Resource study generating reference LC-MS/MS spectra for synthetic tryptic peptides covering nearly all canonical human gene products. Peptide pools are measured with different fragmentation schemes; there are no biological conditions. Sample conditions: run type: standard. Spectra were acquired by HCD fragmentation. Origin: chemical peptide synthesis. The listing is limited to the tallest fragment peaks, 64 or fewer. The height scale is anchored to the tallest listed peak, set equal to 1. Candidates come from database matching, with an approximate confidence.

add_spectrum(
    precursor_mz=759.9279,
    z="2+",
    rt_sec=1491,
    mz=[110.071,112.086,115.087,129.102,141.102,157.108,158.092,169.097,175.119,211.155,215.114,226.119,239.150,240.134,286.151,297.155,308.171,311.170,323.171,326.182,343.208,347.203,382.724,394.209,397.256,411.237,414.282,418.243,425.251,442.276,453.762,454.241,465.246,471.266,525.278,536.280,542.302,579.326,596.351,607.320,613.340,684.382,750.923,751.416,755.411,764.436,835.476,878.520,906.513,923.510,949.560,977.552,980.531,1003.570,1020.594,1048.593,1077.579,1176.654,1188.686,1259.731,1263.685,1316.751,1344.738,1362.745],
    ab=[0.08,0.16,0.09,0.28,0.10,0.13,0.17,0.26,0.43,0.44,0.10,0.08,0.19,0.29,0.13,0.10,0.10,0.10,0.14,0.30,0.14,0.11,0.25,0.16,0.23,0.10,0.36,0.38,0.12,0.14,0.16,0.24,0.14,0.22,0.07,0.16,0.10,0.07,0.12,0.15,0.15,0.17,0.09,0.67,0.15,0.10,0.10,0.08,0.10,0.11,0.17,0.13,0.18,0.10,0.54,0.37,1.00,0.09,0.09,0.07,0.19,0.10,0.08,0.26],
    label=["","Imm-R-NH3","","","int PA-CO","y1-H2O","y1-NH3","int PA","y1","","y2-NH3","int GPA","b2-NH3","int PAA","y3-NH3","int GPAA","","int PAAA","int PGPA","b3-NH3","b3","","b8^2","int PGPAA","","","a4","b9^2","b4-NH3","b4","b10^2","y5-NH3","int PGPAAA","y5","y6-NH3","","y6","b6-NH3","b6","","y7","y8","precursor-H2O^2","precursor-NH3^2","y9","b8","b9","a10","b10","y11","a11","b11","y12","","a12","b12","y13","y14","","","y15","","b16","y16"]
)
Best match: RVSVPGPAAAAAPAAGR
How sure: firm
Other contenders: -
Error: -0.9 ppm | Bond coverage: 12 of 16 | Observed mass: 1517.841 Da | Stretches of unproven order: P7-A8, P13-G16